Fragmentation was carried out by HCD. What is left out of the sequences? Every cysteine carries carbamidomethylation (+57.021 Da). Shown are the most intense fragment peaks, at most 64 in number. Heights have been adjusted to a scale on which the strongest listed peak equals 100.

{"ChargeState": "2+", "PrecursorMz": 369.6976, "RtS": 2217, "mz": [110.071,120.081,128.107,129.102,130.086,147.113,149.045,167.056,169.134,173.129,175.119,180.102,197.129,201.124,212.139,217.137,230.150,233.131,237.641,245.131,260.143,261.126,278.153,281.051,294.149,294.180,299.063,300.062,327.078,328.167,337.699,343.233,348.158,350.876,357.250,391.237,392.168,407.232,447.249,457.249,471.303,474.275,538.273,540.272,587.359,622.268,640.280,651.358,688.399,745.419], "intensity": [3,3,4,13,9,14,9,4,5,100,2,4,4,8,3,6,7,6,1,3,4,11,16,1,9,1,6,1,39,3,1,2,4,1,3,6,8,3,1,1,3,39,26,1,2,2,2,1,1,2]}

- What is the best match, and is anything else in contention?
  1. SLM[Oxidation]IMK	near certain

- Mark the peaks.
  * 129.102 = y1-H2O
* 130.086 = y1-NH3
* 147.113 = y1
* 173.129 = a2
* 201.124 = b2
* 217.137 = internal IM-CO
* 245.131 = internal IM
* 260.143 = y2-H2O
* 261.126 = y2-NH3
* 278.153 = y2
* 337.699 = parent-CH4SO²⁺
* 348.158 = b3
* 391.237 = y3
* 392.168 = internal M[Oxidation]IM
* 474.275 = y4-CH4SO
* 538.273 = y4
* 587.359 = y5-CH4SO
* 651.358 = y5

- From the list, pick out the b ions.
  b2 and b3.